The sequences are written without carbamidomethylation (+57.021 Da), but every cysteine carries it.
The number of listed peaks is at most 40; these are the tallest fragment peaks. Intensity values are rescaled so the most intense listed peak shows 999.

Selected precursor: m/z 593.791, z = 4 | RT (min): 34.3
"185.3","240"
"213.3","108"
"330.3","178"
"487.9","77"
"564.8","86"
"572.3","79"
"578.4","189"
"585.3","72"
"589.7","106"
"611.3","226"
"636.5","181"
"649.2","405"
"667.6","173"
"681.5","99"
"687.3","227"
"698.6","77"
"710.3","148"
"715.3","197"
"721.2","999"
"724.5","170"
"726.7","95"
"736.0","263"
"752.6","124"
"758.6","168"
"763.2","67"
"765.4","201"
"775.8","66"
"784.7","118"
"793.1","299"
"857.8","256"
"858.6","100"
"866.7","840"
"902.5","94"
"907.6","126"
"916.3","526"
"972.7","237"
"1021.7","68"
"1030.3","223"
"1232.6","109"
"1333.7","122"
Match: VLTDLVFNHTSNEHEWFQR, probability 99%
Modified residues: none | Calculated mass: 2371.1345 Da | Bond coverage: 11 of 18 | Precursor neutral mass: 2371.135 Da | Order not shown by the fragments: N8-H9, S11-H14, W16-R19
Peak labels: 636.5 -> y4, 765.4 -> y5, 1232.6 -> y9, 1333.7 -> y10, 667.6 -> y10++, 793.1 -> y12++, 866.7 -> y13++, 578.4 -> y13+++, 916.3 -> y14++, 611.3 -> y14+++, 972.7 -> y15++, 1030.3 -> y16++, 687.3 -> y16+++, 758.6 -> y18+++, 213.3 -> b2, 185.3 -> a2, 736.0 -> y11++ or b13++, 902.5 -> y6 or b8, 589.7 -> precursor-H2O++++

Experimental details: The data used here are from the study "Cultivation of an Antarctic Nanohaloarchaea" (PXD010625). Protease: trypsin. The data come from Orbitrap Fusion Lumos. Expect fragment mass errors of up to 0.5 m/z.